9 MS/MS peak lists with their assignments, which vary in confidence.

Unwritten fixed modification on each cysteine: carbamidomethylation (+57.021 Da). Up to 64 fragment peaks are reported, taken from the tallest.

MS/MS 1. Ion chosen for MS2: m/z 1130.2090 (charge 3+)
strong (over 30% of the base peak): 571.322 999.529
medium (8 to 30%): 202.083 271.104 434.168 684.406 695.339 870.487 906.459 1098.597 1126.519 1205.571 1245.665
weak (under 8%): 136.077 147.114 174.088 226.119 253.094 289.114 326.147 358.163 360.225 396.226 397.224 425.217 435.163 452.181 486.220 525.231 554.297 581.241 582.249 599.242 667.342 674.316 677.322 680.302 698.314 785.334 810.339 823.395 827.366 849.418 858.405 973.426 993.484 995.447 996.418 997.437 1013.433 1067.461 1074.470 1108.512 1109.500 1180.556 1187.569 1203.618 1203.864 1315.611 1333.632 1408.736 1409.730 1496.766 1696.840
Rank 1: (+43.01)-MKEVDEQM(+15.99)LSVQSKNSSYFVEWIPNNVK
Assignment confidence: 45%
Other contenders: (+43.01)-M(+15.99)KEVDEQMLSVQSKNSSYFVEWIPNNVK, 45%
Localization is not certain.
Peak labels for the first candidate: y5 at 571.322; y8 at 999.529; y7 at 870.487; y9 at 1098.597; y6 at 684.406; y10 at 1245.665; internal-NS at 202.083; internal-NSS-H2O at 271.104; y5-NH3 at 554.297; internal-PNNV at 425.217; y11 isotope at 1409.730; y14 at 1696.840; y11 at 1408.736; internal-NSS at 289.114; internal-NSSY at 452.181; internal-PNN at 326.147; internal-NS-CO at 174.088; Y immonium at 136.077; y3 at 360.225; y1 at 147.114; internal-WIP at 397.224

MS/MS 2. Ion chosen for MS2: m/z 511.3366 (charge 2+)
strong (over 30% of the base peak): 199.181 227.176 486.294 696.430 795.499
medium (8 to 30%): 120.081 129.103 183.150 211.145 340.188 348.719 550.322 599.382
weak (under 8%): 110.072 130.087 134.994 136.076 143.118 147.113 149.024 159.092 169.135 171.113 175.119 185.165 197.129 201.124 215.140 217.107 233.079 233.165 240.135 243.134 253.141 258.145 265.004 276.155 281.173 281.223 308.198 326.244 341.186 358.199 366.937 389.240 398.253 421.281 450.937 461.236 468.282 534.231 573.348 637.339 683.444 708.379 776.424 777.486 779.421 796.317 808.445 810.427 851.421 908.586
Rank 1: ILVPLPLEK
Assignment confidence: 99%
Peak labels: y6 at 696.430; b2 at 227.176; y4 at 486.294; a2 at 199.181; y7 at 795.499; y6 2+ at 348.719; y1-H2O at 129.103; internal-PLE at 340.188; internal-PL at 211.145; internal-PL-CO at 183.150; internal-PLPLE at 550.322; y5 at 599.382; y2 at 276.155; y8 at 908.586; y1 at 147.113; internal-VP at 197.129; y1-NH3 at 130.087; y7 2+ at 398.253; y2-H2O at 258.145; b3 at 326.244; y4-H2O at 468.282; internal-PLPL at 421.281; y3 at 389.240; y7-H2O at 777.486; internal-PLP at 308.198; internal-LE-CO at 215.140; internal-LE at 243.134; internal-VP-CO at 169.135

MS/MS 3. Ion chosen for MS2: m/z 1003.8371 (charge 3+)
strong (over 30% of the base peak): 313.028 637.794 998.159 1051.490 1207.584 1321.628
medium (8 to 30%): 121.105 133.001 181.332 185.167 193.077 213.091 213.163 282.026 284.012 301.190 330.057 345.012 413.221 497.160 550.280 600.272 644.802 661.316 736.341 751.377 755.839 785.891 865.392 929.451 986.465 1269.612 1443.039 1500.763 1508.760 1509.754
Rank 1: (+42.01)-ERHGGLKRGDQLLSVNGVSVEGEHHEK
Assignment confidence: 90%
Peak labels: y9 at 1051.490; y12 at 1321.628; y11 at 1207.584; y6 at 736.341; y4 at 550.280; y7 at 865.392; y3 at 413.221; y12 2+ at 661.316

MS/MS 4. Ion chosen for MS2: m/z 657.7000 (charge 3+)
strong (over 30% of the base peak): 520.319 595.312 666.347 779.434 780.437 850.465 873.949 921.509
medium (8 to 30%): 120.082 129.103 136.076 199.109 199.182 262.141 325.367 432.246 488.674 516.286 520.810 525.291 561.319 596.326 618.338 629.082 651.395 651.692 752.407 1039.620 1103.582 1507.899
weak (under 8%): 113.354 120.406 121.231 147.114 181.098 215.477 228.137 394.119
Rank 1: (+42.01)-LRIINEPTAAAIAYGLDK
Assignment confidence: 90%
Peak labels: y6 at 666.347; y9 at 921.509; y7 at 779.434; y8 at 850.465; y5 at 595.312; y4 at 432.246; prec-H2O 3+ at 651.692; Y immonium at 136.076; y2 at 262.141; b10 2+ at 561.319; y1-H2O at 129.103; internal-PT at 199.109; internal-PT-H2O at 181.098; internal-IN at 228.137; y1 at 147.114

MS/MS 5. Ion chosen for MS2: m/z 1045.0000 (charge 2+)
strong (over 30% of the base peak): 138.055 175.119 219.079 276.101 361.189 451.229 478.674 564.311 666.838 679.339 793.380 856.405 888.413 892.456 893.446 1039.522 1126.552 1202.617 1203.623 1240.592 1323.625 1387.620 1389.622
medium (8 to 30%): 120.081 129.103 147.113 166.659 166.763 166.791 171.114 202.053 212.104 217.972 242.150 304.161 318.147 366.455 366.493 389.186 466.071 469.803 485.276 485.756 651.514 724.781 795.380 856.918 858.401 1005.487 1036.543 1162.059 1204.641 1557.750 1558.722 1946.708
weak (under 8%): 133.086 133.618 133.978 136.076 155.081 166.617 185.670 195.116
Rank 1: (+43.01)-SSKAMGIMNSFVNDIFER
Assignment confidence: 90%
Other contenders: SSK(+43.01)AMGIMNSFVNDIFER, 10%
Localization is not certain.
Peak labels for the first candidate: y10 at 1240.592; y6 at 793.380; y3 at 451.229; y7 at 892.456; y9 at 1126.552; internal-FVN at 361.189; y8 at 1039.522; y4 at 564.311; y1 at 175.119; y5 at 679.339; y2 at 304.161; F immonium at 120.081

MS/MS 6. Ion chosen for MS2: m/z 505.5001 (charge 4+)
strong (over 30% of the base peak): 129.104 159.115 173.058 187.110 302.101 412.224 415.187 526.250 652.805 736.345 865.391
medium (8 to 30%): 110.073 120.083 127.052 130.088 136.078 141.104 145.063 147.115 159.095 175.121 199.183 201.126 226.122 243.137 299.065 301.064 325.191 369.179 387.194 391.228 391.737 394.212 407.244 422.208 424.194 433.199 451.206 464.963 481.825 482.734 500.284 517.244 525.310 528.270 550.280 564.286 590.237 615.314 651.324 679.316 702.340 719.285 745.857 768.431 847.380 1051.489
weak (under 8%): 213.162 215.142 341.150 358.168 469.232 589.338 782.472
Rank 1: (+42.01)-DQLLSVNGVSVEGEHHEK
Assignment confidence: 90%
Peak labels: y9 2+ at 526.250; y7 at 865.391; y12-NH3 2+ at 652.805; y6 at 736.345; y1-H2O at 129.104; internal-VEGE at 415.187; y7 2+ at 433.199; y7-H2O 2+ at 424.194; y14-NH3 2+ at 745.857; y7-H2O at 847.380; H immonium at 110.073; y1 at 147.115; y9 at 1051.489; y8 2+ at 482.734; y4 at 550.280; y1-NH3 at 130.088; y9-H2O 2+ at 517.244; y13-NH3 2+ at 702.340

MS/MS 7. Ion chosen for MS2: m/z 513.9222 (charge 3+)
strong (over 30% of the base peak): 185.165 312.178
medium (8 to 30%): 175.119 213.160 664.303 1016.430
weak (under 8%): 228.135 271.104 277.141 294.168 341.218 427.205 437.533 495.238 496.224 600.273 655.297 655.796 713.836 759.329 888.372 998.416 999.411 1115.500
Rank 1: IVQETQREEDHR
Assignment confidence: 99%
Peak labels: y2 at 312.178; a2 at 185.165; b2 at 213.160; y10 2+ at 664.303; y1 at 175.119; y10-NH3 2+ at 655.796; y11 2+ at 713.836; y2-H2O at 294.168; y9 2+ at 600.273; b3 at 341.218; y10-H2O 2+ at 655.297; y3 at 427.205; internal-VQ at 228.135

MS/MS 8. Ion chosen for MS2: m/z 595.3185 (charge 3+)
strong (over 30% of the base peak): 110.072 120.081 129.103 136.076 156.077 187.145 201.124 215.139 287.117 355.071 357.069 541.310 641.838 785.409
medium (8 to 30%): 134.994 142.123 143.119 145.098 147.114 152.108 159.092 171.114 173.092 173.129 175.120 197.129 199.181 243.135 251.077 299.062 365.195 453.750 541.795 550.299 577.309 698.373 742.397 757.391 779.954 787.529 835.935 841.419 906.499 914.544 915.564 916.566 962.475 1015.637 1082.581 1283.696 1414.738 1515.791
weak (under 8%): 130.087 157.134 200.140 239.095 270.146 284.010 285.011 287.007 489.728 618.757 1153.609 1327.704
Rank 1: LTSSLEAGLQRDLLMH
Assignment confidence: 99%
Peak labels: y1 at 156.077; a2 at 187.145; y14 2+ at 785.409; b2 at 215.139; H immonium at 110.072; y2 at 287.117; y11 2+ at 641.838; y15 2+ at 835.935; b2-H2O at 197.129; y9 2+ at 541.795; y12 2+ at 698.373; y10 2+ at 577.309; y9 at 1082.581; y10 at 1153.609

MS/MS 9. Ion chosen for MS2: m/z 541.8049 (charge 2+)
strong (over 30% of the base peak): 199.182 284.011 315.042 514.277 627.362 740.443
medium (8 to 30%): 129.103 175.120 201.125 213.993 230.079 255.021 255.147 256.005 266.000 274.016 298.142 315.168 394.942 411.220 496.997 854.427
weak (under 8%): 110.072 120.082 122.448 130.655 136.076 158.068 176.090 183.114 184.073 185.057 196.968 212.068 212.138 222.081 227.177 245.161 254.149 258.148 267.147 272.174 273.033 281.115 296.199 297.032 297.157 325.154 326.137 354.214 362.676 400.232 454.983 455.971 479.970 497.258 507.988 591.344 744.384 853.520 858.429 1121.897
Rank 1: (+43.01)-WLLLNQPR
Assignment confidence: 90%
Peak labels: y5 at 627.362; y6 at 740.443; y4 at 514.277; y2-NH3 at 255.147; y1 at 175.120; y2 at 272.174; y7 at 853.520; y3 at 400.232

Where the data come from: The sample originates from Homo sapiens. MS2 fragmentation method: HCD.